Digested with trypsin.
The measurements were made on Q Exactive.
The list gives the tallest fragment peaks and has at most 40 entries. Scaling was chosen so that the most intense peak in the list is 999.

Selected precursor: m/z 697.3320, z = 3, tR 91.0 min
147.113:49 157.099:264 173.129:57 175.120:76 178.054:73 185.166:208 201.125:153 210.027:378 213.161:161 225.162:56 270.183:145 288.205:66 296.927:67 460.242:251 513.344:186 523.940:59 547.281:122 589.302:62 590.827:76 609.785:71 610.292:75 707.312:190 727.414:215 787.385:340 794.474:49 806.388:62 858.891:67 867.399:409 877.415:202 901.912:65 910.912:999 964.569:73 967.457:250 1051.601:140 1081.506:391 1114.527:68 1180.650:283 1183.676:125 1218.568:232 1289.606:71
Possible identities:
* GVLSC[Carbamidomethyl]GNLAHGFAVC[Carbamidomethyl]SPSEK	0.99
PTMs: carbamidomethylation on C5 and carbamidomethylation on C15
Chemical formula: C88H140N26O29S2
Explained intensity: 70%
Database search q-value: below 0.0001
Precursor neutral mass: 2088.974 Da
Fragment assignments:
147.11 y1
460.24 y4
547.28 y5
707.31 y6
806.39 y7
877.42 y8
1081.51 y10
1218.57 y11
609.79 y11^2
1289.61 y12
787.39 y15^2
867.40 y16^2
910.91 y17^2
967.46 y18^2
157.10 b2
270.18 b3
858.89 y16-NH3^2
901.91 y17-H2O^2
173.13 internal-LS-CO
185.17 internal-VL-CO
201.13 internal-LS
213.16 internal-VL
610.29 y11^2 iso1